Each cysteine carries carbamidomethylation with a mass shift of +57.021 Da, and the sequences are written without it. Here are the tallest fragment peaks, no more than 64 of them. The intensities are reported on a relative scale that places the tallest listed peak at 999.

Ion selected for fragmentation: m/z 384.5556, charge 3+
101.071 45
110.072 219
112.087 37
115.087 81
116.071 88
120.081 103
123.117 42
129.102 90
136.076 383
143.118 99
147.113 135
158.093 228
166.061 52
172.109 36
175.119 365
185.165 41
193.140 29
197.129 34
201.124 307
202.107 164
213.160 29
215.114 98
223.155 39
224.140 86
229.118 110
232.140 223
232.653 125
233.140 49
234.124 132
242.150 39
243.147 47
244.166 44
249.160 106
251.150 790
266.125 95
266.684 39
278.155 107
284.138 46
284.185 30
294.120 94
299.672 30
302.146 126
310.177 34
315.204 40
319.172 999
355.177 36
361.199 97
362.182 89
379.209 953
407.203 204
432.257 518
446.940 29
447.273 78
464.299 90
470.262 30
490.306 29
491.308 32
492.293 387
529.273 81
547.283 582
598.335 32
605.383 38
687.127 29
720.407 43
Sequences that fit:
#1 LHQLLDLSGR | very strong
Formula: C50H86N16O15 | Mass error: -0.8 ppm | Share of listed intensity explained: 70% | Bonds covered: 8 of 9 | Protein's organism: Homo sapiens | Observed mass: 1150.645 Da | Order taken from the database: L1-H2
Fragment ions:
* 101.07 = immonium Q
* 110.07 = immonium H
* 112.09 = immonium R-NH3
* 158.09 = y1-NH3
* 175.12 = y1
* 201.12 = int LS
* 215.11 = y2-NH3
* 223.16 = a2
* 229.12 = int LD
* 232.14 = y2
* 233.14 = b2-H2O
* 242.15 = int QL
* 251.15 = b2
* 266.13 = int HQ
* 302.15 = y3-NH3
* 319.17 = y3
* 361.20 = b3-H2O
* 362.18 = b3-NH3
* 379.21 = b3
* 432.26 = y4
* 464.30 = a4
* 470.26 = int QLLD
* 492.29 = b4
* 529.27 = y5-H2O
* 547.28 = y5
* 605.38 = b5
* 720.41 = b6

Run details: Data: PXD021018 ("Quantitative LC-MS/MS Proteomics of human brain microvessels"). The specimen is from Homo sapiens. Recorded for this sample: material: brain microvessels; extract: tryptic peptides (FASP). The peptides result from digestion with trypsin. Acquisition details: instrument Q Exactive HF, fragmentation HCD.